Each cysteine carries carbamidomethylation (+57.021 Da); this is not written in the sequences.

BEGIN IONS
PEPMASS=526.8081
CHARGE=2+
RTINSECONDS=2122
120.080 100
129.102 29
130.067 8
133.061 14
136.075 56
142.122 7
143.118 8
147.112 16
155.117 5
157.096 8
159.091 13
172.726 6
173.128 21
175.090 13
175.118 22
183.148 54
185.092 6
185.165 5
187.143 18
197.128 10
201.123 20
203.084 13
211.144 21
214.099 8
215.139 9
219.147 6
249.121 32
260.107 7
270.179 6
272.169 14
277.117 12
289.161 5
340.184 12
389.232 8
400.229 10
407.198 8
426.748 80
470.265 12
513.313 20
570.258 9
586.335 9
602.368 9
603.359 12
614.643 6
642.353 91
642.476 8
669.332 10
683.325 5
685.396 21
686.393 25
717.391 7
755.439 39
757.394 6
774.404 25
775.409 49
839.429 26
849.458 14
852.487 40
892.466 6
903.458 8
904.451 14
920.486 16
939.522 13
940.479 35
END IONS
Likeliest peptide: ISPIELQPR
Probability correct: 99%
Close rivals: none
Modifications: none; Formula: C47H81N13O14; Calculated mass: 1051.6026 Da; Precursor error: -0.9 ppm; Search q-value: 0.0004; From protein: Minor tail protein (rexd-1, Q9N412)
Labelled peaks: y(1) 175.118 | y(2) 272.169 | y(3) 400.229 | y(4) 513.313 | y(5) 642.353 | y(6) 755.439 | y(7) 852.487 | y(7)++ 426.748 | y(8) 939.522 | y(8)++ 470.265 | b(2) 201.123 | a(2) 173.128 | a(3) 270.179 | int PIE 340.184

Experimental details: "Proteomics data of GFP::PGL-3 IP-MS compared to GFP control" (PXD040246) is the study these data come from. Sample origin: Caenorhabditis elegans. Conditions of this sample: material: embryos; treatment: heat stress (26 °C); extract: GFP-Trap immunoprecipitation. The peptides result from digestion with trypsin. Peptides were fragmented with HCD and the spectra were recorded on Orbitrap Exploris 480.